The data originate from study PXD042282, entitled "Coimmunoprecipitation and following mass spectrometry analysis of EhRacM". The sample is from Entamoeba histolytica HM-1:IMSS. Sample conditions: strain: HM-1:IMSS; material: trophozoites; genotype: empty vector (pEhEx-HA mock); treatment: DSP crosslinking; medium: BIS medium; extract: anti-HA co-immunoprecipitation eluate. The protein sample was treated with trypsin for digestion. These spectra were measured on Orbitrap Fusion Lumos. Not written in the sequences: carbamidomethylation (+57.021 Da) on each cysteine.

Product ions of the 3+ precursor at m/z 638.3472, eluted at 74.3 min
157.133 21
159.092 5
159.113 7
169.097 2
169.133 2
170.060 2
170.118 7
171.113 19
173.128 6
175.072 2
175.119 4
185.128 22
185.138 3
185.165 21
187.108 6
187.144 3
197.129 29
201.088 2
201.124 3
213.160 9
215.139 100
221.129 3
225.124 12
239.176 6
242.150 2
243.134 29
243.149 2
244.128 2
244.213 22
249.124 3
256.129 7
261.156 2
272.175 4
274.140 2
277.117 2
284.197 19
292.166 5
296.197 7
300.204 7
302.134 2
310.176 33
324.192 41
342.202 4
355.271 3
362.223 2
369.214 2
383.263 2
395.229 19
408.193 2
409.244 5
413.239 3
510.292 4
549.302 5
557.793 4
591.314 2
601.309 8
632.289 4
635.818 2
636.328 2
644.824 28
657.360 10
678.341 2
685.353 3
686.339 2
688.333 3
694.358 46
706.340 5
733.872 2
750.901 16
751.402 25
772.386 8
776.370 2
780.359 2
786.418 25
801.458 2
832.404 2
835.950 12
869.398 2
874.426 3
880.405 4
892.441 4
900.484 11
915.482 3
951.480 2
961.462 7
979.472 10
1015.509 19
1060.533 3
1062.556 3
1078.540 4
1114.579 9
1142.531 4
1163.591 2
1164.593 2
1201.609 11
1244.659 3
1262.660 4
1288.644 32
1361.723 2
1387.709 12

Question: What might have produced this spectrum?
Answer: EIVAIVSSVDKDFTVYK 0.99

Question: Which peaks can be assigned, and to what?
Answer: {"157.133": "internal AI-CO", "159.113": "internal VS-CO", "169.097": "internal VS-H2O", "171.113": "internal VA", "173.128": "internal TV-CO", "175.072": "internal SS", "185.128": "internal AI", "185.165": "internal IV-CO", "187.108": "internal VS", "201.124": "internal TV", "213.160": "internal IV", "215.139": "a2", "221.129": "internal FT-CO", "225.124": "b2-H2O", "243.134": "b2", "244.128": "internal DK", "249.124": "internal FT", "256.129": "internal VSS-H2O", "274.140": "internal VSS", "284.197": "internal IVA", "292.166": "y2-H2O", "302.134": "internal SVD", "310.176": "y2", "324.192": "b3-H2O", "342.202": "b3", "383.263": "internal VAIV", "395.229": "b4-H2O", "409.244": "y3", "413.239": "b4", "510.292": "y4", "557.793": "y9^2", "601.309": "y10^2", "635.818": "y11-H2O^2", "644.824": "y11^2", "657.360": "y5", "685.353": "y12-H2O^2", "694.358": "y12^2", "750.901": "y13^2", "751.402": "y13^2+i", "772.386": "y6", "786.418": "y14^2", "835.950": "y15^2", "900.484": "y7", "1015.509": "y8", "1114.579": "y9", "1201.609": "y10", "1288.644": "y11", "1387.709": "y12"}

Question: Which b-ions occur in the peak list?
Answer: b2, b3 and b4.

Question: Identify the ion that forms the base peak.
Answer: The peak at m/z 215.139 is a2: the first 2 residues (EI), charge 1+, minus CO.

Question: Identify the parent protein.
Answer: PIWI, putative (EHI_125650, C4LVV2), residues 554 to 570.

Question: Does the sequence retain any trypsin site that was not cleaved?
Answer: The chain stayed uncut after K11, which makes 1.